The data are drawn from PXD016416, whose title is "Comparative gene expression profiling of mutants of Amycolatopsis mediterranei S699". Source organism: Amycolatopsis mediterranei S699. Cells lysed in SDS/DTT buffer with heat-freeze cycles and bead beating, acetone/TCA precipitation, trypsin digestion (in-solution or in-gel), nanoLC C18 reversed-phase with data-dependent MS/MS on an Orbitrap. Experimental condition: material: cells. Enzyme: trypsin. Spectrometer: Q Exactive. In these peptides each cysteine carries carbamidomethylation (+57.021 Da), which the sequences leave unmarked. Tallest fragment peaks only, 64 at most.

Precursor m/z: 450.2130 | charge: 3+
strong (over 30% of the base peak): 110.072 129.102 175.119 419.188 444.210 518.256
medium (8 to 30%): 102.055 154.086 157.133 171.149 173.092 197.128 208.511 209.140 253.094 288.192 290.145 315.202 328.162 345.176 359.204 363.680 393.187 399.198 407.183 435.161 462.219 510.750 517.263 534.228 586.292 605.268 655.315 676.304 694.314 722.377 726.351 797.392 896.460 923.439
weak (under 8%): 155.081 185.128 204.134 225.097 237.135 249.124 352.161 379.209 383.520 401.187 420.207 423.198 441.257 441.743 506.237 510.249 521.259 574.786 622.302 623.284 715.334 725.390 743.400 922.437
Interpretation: EADHVAAHVEDR - confident
Molecular formula: C55H85N19O21 | Calculated monoisotopic mass: 1347.6167 Da | Mass error: +0.3 ppm | Explained intensity: 65% | Taxon: Amycolatopsis mediterranei | Precursor neutral mass: 1347.617 Da | Order not shown by the fragments: E1-A2
Ions assigned: 175.12 y1 | 290.15 y2 | 419.19 y3 | 518.26 y4 | 655.32 y5 | 328.16 y5++ | 726.35 y6 | 363.68 y6++ | 797.39 y7 | 399.20 y7++ | 896.46 y8 | 517.26 y9++ | 345.18 y9+++ | 383.52 y10+++ | 623.28 b6 | 694.31 b7 | 435.16 b4-H2O | 534.23 b5-H2O | 605.27 b6-H2O | 676.30 b7-H2O | 407.18 b8-H2O++ | 102.06 a1 | 173.09 a2 | 444.21 p-H2O+++ | 209.14 internal HV-CO | 225.10 internal DH-CO | 237.14 internal HV | 253.09 internal DH | 352.16 internal DHV | 379.21 internal HVAA | 423.20 internal ADHV | 110.07 imm H